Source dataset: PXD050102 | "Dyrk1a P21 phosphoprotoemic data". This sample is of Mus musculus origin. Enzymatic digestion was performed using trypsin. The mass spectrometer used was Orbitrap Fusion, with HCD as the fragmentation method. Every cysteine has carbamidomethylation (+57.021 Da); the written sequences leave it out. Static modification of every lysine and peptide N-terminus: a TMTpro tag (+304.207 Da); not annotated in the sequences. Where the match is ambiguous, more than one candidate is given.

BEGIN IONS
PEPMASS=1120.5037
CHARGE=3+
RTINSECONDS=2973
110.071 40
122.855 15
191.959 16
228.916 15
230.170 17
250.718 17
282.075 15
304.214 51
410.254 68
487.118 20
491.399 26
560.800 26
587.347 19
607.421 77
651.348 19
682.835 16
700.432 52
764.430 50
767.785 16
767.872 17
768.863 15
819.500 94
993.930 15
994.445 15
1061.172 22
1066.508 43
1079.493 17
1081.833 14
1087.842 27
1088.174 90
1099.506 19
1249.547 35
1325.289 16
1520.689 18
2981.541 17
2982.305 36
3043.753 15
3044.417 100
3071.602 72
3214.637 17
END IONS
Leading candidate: M[+15.9949]QAIPEDAVHEDS[+79.9663]GDEDGEDPDKR
Est. probability: 90%
PTMs: oxidation on M1 and phosphorylation on S13
Chemical formula: C122[13C]14H214N33[15N]4O57PS
Mass error: +2.9 ppm
Share of listed intensity explained: 54%
Protein: Histone deacetylase 2 (Hdac2, P70288)
Residues: 382-405
Neutral mass: 3358.489 Da
Fragment annotation: 110.071 is immonium H; 304.214 is y2++; 410.254 is y4++; 560.800 is y7++; 587.347 is b3-CH4SO; 607.421 is y2; 651.348 is b3; 682.835 is y9++; 700.432 is b4-CH4SO; 764.430 is b4; 768.863 is y11++; 819.500 is y4; 993.930 is y15-H3PO4++; 1087.842 is precursor-H3PO4+++; 1088.174 is precursor-H3PO4+++ M+1; 1249.547 is y20-H3PO4++